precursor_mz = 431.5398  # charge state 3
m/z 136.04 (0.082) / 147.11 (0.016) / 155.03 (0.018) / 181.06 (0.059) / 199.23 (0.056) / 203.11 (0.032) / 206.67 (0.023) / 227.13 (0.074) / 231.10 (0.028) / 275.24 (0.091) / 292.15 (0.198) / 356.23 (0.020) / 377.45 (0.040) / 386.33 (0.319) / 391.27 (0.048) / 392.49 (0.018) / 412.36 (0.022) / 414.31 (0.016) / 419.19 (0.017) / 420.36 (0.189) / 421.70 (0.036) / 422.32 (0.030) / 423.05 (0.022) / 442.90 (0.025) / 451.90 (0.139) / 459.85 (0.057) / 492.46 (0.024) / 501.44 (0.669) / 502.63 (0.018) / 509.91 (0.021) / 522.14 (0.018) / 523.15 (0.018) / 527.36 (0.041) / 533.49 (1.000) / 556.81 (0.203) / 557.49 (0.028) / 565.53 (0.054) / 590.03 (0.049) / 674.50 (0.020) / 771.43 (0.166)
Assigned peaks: 275.24 -> y2 +QK | 412.36 -> y3 +H | 206.67 -> y3(2+) | 527.36 -> y4 +D | 674.50 -> y5 +F | 771.43 -> y6 +P | 386.33 -> y6(2+) | 451.90 -> y7(2+) +M | 501.44 -> y8(2+) +V | 292.15 -> b2 +YQ | 391.27 -> b3 +V | 509.91 -> b8(2+) | 442.90 -> y7-18(2+) | 136.04 -> Y immonium
Sequence: YQVMPFDHQK (prob. 0.99)
Chemical formula: C59H85N15O16S | Theoretical neutral mass: 1291.6019 Da | Mass error: -3.4 ppm | Intensity explained: 47% | Cleavages seen: 7 of 9 | Measured neutral mass: 1291.598 Da

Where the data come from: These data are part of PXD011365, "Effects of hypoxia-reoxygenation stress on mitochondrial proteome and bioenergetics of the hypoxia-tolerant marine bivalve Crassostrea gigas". Source organism: Magallana gigas. Conditions of this sample: material: gill mitochondria. The proteins had been digested by trypsin. The method of fragmentation was CID. Fragment tolerance: 0.5 m/z.